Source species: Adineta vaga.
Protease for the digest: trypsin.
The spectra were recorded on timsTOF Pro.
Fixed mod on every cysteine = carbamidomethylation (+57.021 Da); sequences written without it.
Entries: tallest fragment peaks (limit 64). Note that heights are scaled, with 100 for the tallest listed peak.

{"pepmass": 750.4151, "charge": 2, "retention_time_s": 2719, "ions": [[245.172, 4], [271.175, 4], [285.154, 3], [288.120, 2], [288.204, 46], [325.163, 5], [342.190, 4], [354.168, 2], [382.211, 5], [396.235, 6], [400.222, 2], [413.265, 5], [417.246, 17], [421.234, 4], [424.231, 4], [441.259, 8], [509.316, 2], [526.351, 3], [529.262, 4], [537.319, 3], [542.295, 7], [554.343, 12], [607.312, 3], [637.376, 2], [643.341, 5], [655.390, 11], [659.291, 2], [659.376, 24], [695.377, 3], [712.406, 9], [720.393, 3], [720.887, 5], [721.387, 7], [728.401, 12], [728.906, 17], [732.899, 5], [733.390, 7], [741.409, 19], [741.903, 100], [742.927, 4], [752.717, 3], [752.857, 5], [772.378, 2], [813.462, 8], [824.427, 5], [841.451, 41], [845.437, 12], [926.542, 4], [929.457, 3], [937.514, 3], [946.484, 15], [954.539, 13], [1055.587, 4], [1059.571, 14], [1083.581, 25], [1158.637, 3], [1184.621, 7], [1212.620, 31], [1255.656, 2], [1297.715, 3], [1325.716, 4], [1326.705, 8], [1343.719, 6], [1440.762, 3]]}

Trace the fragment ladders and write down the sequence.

The precursor ion (m/z 750.4151, charge 2+) has a neutral mass of 1498.816 Da.

y ions, from the C-terminus, starting at water plus a proton (19.018):
y2 288.204: +269.186 = perhaps L/I + R (order unknown)
y3 417.246: +129.042 = E
y5 659.376: +242.130 = perhaps E + L/I, or K + N (order unknown)
y 845.437: +186.061 = perhaps W, or A + D, or E + G (order unknown)
y 946.484: +101.047 = T
y 1059.571: +113.087 = L/I
y 1158.637: +99.066 = V
y 1343.719: +185.082 = perhaps A + N, or G + Q (order unknown)
From the end of the y ladder to the whole peptide (MH+): 156.10 = R

b ions, from the N-terminus, starting at a proton (1.007):
b 342.190: +341.183 = a gap of unknown composition
b 441.259: +99.069 = V
b 554.343: +113.084 = L/I
b 655.390: +101.047 = T
b 712.406: +57.016 = G
b 841.451: +129.045 = E
b 954.539: +113.088 = L/I
b 1083.581: +129.042 = E
b 1212.620: +129.039 = E
b 1325.716: +113.096 = L/I
Step from the last b ion to MH+ less water: 156.10 = R

Reading, N- to C-terminus: R{185.082}VLTGELEELR (unresolved stretches are given as masses). I and L are not distinguished.

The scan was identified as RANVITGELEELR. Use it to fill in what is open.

185.082 Da is AN, whose residues add up to 185.080.
Peptide mass: 1498.810 Da (calculated).

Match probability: 0.99
Fragment ions: 288.204 [y2], 417.246 [y3], 659.376 [y5], 845.437 [y7], 946.484 [y8], 1059.571 [y9], 1158.637 [y10], 1343.719 [y12], 342.190 [b3], 441.259 [b4], 554.343 [b5], 655.390 [b6], 712.406 [b7], 841.451 [b8], 421.234 [b8^2], 954.539 [b9], 1083.581 [b10], 542.295 [b10^2], 1212.620 [b11], 1325.716 [b12], 271.175 [y2-17], 400.222 [y3-17], 529.262 [y4-17], 929.457 [y8-17], 1255.656 [y11-17], 1326.705 [y12-17], 325.163 [b3-17], 424.231 [b4-17], 537.319 [b5-17], 637.376 [b6-18], 695.377 [b7-17], 824.427 [b8-17], 937.514 [b9-17], 413.265 [a4], 813.462 [a8], 926.542 [a9], 1055.587 [a10], 1297.715 [a12], 741.409 [p-18^2], 741.903 [p-17^2], 285.154 [internal ANV], 288.120 [internal TGE]